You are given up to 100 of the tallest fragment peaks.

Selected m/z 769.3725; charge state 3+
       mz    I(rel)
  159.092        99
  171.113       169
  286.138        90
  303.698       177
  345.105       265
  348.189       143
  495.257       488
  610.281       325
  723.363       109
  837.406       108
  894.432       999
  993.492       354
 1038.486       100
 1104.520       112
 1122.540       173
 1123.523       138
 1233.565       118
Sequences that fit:
1. AVDNDIKNWQEVGNLDFGGSK - 99%
Mods: none | Elemental formula: C100H152N28O35 | Precursor mass error: -0.8 ppm | From protein: Sucrose-6-phosphate hydrolase (scrB, P13522) | Location: 197-217 | Order not fixed by the main ion series: A1-V2, N4-Q10, G18-K21
Labelled peaks: imm. W (159.09), b2 (171.11), b3 (286.14), internal-DND (345.11), y4 (348.19), y5 (495.26), y6 (610.28), y7 (723.36), y8 (837.41), y9 (894.43), y10 (993.49), b9-H2O (1038.49), y11-H2O (1104.52), y11 (1122.54), y12-NH3 (1233.57)

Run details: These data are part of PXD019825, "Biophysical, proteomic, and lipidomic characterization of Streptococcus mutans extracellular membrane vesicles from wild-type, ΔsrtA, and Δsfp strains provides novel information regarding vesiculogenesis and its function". The sample material stems from Streptococcus mutans serotype C. Experimental condition: material: cytoplasmic membrane; medium: Terleckyj defined medium; genotype: sfp deletion. The proteins underwent trypsin digestion. MS used: Q Exactive HF.